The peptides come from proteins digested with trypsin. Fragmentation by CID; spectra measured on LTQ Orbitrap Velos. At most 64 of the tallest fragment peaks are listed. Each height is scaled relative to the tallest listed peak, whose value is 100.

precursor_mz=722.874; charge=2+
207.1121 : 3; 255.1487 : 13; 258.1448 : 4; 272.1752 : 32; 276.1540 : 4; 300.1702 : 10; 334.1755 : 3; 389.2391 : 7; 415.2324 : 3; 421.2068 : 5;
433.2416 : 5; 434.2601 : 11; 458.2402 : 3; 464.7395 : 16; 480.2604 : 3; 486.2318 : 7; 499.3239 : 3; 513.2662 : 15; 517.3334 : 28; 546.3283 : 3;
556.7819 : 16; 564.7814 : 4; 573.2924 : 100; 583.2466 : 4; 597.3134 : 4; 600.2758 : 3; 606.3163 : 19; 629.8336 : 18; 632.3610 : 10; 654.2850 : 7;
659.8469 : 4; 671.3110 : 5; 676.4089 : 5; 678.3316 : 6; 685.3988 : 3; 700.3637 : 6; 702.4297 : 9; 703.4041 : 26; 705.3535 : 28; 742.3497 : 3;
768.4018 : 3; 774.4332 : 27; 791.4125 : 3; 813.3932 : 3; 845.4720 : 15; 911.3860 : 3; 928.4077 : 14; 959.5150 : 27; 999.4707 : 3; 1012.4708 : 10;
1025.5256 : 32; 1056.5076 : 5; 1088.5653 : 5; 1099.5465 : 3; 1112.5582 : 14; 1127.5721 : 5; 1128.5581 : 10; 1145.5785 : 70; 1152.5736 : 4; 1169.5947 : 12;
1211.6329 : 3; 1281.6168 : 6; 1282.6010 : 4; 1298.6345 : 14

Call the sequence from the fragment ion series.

For precursor m/z 722.874 and charge 2+: neutral mass 1443.733 Da.

y ions: C-terminus first, starting mass water plus a proton (19.018):
y2 276.1540: +257.1362 = a gap (could be A + W, or E + K, or R + T, in either order)
y3 389.2391: +113.0851 = L/I
y4 517.3334: +128.0943 = K
y5 632.3610: +115.0276 = D
y6 703.4041: +71.0431 = A
y7 774.4332: +71.0291 = A
y8 845.4720: +71.0388 = A
y9 959.5150: +114.0430 = N
y10 1088.5653: +129.0503 = E
y11 1145.5785: +57.0132 = G
Last y ion to MH+: 299.16 = a gap (could be L/I + W, in either order)

b ladder from the N-terminus, baseline proton = 1.007:
b2 300.1702: +299.1629 = a gap (could be L/I + W, in either order)
b 486.2318: +186.0616 = a gap (could be W, or A + D, or E + G, in either order)
b 600.2758: +114.0440 = N
b 671.3110: +71.0352 = A
b 742.3497: +71.0387 = A
b 813.3932: +71.0435 = A
b 928.4077: +115.0145 = D
b 1056.5076: +128.0999 = K
b 1169.5947: +113.0871 = L/I
b 1298.6345: +129.0398 = E
Step from the last b ion to MH+ less water: 128.10 = K

What the steps support is (299.1629 Da)GENAAADKLEK; they leave the rest open. Read L as L or I.

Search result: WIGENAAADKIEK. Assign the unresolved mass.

WI weighs 299.163, for the gap of 299.1629.
The whole peptide comes to 1443.736 Da, against 1443.733 measured.

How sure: 99%
Ion assignments:
573.2924  y11^2
1145.5785  y11
272.1752  a2
517.3334  y4
959.5150  y9
774.4332  y7
703.4041  y6
629.8336  y12^2
845.4720  y8
1298.6345  b12
928.4077  b9
1169.5947  b11
1128.5581  y11-NH3
300.1702  b2
632.3610  y5
389.2391  y3
654.2850  b6-NH3
486.2318  b4
1281.6168  b12-NH3
671.3110  b6
1127.5721  y11-H2O
1088.5653  y10
1056.5076  b10
1152.5736  b11-NH3
258.1448  y2-H2O
276.1540  y2
564.7814  y11-NH3^2
583.2466  b5-NH3
499.3239  y4-H2O
458.2402  a4
480.2604  y9^2
600.2758  b5
911.3860  b9-NH3
813.3932  b8
742.3497  b7